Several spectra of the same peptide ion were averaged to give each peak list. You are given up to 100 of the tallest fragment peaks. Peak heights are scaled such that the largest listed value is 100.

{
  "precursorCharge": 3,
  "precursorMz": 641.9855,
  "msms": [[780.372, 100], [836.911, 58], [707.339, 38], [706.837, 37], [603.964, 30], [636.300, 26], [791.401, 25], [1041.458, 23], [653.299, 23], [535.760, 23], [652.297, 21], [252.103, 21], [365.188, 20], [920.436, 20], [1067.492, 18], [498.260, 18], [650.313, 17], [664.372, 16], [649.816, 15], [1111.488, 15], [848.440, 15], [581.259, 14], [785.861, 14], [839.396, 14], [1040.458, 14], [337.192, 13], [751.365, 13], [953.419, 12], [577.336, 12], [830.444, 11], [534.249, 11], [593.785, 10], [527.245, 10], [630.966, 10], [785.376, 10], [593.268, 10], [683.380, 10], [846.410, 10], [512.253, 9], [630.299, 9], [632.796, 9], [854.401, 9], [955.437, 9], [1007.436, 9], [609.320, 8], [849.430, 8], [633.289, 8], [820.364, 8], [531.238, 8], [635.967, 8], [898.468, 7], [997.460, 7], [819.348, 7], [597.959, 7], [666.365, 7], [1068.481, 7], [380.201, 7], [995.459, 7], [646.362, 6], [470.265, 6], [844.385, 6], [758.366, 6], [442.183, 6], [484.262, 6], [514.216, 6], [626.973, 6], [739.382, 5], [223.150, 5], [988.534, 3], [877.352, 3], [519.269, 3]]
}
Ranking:
- GGHIFNLDGAGSDGRPTPR [strong, 90%]
PTMs: none
Monoisotopic mass: 1922.9347 Da
Share of listed intensity explained: 48%
Cleavages seen: 9 of 18
Ion assignments: b3 (252.10) | a4 (337.19) | b4 (365.19) | y4 (470.27) | a5 (484.26) | b5 (512.25) | y11-NH3²⁺ (527.25) | y11²⁺ (535.76) | y12²⁺ (593.27) | y17³⁺ (603.96) | precursor-H2O³⁺ (635.97) | precursor-NH3³⁺ (636.30) | y13²⁺ (649.82) | y13²⁺ M+1 (650.31) | y6-NH3 (666.37) | y6 (683.38) | y14²⁺ (706.84) | y14²⁺ M+1 (707.34) | b7 (739.38) | y15²⁺ (780.37) | y16²⁺ (836.91) | b8 (854.40)

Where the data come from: The sample comes from Zea mays. How were the ions fragmented? By CID.